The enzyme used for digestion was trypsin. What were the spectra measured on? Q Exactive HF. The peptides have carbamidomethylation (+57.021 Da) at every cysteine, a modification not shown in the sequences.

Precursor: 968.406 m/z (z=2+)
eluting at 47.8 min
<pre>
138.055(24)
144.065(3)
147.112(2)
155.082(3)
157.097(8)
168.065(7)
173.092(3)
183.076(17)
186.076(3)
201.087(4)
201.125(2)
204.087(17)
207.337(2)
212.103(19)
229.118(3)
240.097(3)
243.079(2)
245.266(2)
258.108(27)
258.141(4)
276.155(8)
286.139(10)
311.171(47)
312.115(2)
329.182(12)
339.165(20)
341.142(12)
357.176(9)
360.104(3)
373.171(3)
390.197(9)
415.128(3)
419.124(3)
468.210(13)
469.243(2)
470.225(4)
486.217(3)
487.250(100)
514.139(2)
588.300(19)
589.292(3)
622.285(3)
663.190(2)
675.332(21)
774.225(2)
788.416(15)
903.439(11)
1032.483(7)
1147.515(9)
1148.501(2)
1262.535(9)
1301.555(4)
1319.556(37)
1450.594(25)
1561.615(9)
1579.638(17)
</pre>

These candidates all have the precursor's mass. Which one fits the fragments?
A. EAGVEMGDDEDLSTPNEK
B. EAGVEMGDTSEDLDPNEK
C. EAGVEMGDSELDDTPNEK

Final answer: A, EAGVEMGDDEDLSTPNEK.

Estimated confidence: confident
Fragment annotation: 487.250 [y(4)], 1319.556 [y(12)], 258.108 [b(3)], 1450.594 [y(13)], 675.332 [y(6)], 339.165 [b(4)-H2O], 588.300 [y(5)], 212.103 [internal PN], 183.076 [b(2)-H2O], 1579.638 [y(14)], 788.416 [y(7)], 468.210 [b(5)-H2O], 329.182 [a(4)], 903.439 [y(8)], 286.139 [internal GVE], 357.176 [b(4)], 1147.515 [y(10)], 1561.615 [y(14)-H2O], 1262.535 [y(11)], 390.197 [y(3)], 276.155 [y(2)], 157.097 [internal GV], 1032.483 [y(9)], 258.141 [y(2)-H2O], 470.225 [y(4)-NH3], 1301.555 [y(12)-H2O], 201.087 [b(2)], 229.118 [internal VE], 240.097 [b(3)-H2O], 419.124 [internal MGDD], 173.092 [a(2)], 486.217 [b(5)], 373.171 [y(3)-NH3], 360.104 [internal DDE], 469.243 [y(4)-H2O], 201.125 [internal LS], 147.112 [y(1)]